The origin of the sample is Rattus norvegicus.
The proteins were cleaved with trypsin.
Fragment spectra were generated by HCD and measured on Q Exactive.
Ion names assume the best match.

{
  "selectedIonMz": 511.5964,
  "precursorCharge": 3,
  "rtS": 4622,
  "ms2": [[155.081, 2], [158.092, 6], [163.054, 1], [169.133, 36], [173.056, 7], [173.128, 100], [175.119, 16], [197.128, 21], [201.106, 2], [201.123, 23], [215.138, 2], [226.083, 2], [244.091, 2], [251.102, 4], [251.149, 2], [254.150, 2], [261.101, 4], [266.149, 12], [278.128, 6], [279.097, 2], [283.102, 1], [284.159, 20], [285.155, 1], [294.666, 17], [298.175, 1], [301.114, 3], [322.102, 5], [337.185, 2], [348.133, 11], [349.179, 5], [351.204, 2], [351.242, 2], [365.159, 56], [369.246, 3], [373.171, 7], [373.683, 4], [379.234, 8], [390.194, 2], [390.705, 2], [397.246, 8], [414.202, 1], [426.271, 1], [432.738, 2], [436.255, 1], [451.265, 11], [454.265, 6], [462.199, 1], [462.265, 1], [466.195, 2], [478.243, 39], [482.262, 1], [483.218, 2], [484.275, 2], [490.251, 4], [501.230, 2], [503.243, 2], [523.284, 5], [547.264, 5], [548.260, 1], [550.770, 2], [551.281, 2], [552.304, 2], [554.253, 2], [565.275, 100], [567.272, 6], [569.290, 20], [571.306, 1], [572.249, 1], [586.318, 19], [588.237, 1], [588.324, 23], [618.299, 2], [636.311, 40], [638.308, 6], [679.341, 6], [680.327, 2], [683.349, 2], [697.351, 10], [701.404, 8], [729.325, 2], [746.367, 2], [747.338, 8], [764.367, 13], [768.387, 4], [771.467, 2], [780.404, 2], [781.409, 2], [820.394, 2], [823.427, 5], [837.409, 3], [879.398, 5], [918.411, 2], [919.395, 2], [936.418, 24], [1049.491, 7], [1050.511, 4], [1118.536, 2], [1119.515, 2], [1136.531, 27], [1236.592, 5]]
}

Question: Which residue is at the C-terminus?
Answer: R, arginine.

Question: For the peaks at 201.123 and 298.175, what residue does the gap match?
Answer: The gap equals 97.052 and corresponds to proline (P), which has a residue mass of 97.053.

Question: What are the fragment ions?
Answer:
y1+ +R 175.119
y2+ +C 278.128
y3+ +S 365.159
y4+ +I 478.243
y5+ +S 565.275
y6+ +A 636.311
y7+ +Q 764.367
y8+ +D 879.398
y9+ +G 936.418
y11+ +SL 1136.531
y12++ +V 618.299
b2+ +SL 201.123
b3+ +P 298.175
b4+ +V 397.246
b5+ +S 484.275
y1-NH3+ 158.092
y2-NH3+ 261.101
y3-NH3+ 348.133
y5-H2O+ 547.264
y7-NH3+ 747.338
y7-H2O++ 373.683
y9-H2O+ 918.411
y9-NH3+ 919.395
y11-NH3+ 1119.515
b4-H2O+ 379.234
a2+ 173.128
a4+ 369.246
int. PV-CO 169.133
int. GD 173.056
int. PV 197.128
int. DQ 244.091
int. PVS-H2O 266.149
int. PVS 284.159
int. GDQ 301.114
int. SLGD 373.171
int. PVSLG 454.265
int. PVSLGD 569.290

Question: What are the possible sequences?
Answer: SLPVSLGDQASISCR, 99%

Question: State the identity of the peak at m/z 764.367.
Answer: Identity of m/z 764.367: y7+ - the last 7 residues (QASISCR), charge 1+.

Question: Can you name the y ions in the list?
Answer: y1, y2, y3, y4, y5, y6, y7, y8, y9, y11 and y12.

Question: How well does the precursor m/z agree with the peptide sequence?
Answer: The m/z should be 511.5961 in theory, so the error is +0.6 ppm.